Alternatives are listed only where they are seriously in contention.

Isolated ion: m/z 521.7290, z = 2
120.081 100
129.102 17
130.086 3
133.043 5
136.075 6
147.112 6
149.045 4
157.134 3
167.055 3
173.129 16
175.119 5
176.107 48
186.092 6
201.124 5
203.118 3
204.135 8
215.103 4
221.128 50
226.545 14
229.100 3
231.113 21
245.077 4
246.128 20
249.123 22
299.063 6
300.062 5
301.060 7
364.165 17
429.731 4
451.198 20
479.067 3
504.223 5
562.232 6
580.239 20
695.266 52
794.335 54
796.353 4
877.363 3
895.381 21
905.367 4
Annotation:
147.112  y1 +K
204.135  y2 +G
364.165  y3 +C(cam)
451.198  y4 +S
580.239  y5 +E
695.266  y6 +D
794.335  y7 +V
895.381  y8 +T
249.123  b2 +FT
129.102  y1-18
130.086  y1-17
562.232  y5-18
877.363  y8-18
231.113  b2-18
221.128  a2
173.129  internal TV-28
201.124  internal TV
215.103  internal VD
245.077  internal DE
120.081  imm F
133.043  imm C(cam)
Peptide call: FTVDESC(cam)GK, 0.99
Modifications: carbamidomethylation on C7
Formula: C43H67N11O17S
Precursor mass error: -0.3 ppm
Bonds covered: 8 of 8
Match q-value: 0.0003
From protein: NADH-quinone oxidoreductase subunit NuoF (CBS1_03035, A0ABX5QRD5)
Residues: 451-459
Observed mass: 1041.443 Da
Cleavage: one end was not made by the enzyme
Residues the ladder does not order: none

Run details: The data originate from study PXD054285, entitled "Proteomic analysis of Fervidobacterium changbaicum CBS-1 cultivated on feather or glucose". The specimen is from Fervidobacterium changbaicum. Conditions of this sample: strain: CBS-1; genome: CP026721. The protein sample was treated with trypsin for digestion. Measurements were performed with Orbitrap Exploris 480 as the instrument.